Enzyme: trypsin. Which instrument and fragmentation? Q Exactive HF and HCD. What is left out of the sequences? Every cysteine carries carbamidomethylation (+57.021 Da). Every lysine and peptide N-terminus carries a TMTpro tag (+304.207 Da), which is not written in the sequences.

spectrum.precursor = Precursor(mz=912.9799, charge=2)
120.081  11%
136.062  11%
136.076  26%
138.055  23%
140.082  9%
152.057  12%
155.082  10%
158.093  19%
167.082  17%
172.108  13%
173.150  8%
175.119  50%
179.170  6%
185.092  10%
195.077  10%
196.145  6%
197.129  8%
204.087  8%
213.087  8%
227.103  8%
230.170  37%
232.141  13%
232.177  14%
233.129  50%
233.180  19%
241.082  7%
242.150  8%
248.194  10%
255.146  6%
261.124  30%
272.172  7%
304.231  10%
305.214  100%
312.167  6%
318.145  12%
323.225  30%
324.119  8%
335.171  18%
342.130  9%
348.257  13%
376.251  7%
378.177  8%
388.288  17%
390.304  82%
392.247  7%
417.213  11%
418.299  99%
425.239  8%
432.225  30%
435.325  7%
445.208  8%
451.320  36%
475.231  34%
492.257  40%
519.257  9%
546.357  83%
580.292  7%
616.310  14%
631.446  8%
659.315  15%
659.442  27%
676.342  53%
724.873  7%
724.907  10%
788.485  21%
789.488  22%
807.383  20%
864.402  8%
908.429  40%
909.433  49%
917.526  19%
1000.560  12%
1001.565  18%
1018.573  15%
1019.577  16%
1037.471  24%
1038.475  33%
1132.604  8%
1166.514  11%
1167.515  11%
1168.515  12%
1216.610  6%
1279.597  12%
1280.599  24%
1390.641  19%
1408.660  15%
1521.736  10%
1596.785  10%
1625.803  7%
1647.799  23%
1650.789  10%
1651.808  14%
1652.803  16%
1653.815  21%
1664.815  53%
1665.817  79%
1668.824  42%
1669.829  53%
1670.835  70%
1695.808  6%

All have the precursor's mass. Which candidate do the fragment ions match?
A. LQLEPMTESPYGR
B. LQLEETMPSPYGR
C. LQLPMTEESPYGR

B, that is, LQLEETMPSPYGR. The b and y ions that match come to 10 for A, 15 for B and 8 for C.

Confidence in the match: 99%
Annotated peaks:
175.119	y_1 +R
232.141	y_2 +G
492.257	y_4 +PY
676.342	y_6 +PS
807.383	y_7 +M
908.429	y_8 +T
1037.471	y_9 +E
1166.514	y_10 +E
1279.597	y_11 +L
418.299	b_1 +L
546.357	b_2 +Q
659.442	b_3 +L
788.485	b_4 +E
917.526	b_5 +E
1018.573	b_6 +T
158.093	y_1-NH3
378.177	y_3-NH3
475.231	y_4-NH3
659.315	y_6-NH3
1390.641	y_12-NH3
1000.560	b_6-H2O
390.304	a_1
631.446	a_3
318.145	internal-PYG
445.208	internal-PSPY
136.076	Y immonium
305.214	intact tag
1019.577	b_6 iso1
1167.515	y_10 iso1
1168.515	y_10 iso2